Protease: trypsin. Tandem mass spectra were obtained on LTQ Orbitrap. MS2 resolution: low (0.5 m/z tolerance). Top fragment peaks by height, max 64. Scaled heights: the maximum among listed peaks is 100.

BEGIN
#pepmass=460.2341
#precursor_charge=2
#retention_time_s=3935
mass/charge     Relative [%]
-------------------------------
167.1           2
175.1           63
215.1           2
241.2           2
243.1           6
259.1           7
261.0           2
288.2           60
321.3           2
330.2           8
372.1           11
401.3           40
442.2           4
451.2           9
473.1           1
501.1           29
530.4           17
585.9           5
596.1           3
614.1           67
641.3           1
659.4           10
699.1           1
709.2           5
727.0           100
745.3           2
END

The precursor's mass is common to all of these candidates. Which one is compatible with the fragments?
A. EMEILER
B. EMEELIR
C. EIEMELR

B
Totals of matched b and y ions: 6 for A, 8 for B and 5 for C.

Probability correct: 0.99
Matched peaks: 175.1 (y(1)), 288.2 (y(2)), 401.3 (y(3)), 501.1 (b(4)-H2O), 530.4 (y(4)), 372.1 (b(3)-H2O), 659.4 (y(5)), 451.2 (p-H2O(2+)), 330.2 (y(5)(2+)), 243.1 (b(2)-H2O), 321.3 (y(5)-H2O(2+)), 745.3 (b(6)), 261.0 (b(2)), 641.3 (y(5)-H2O)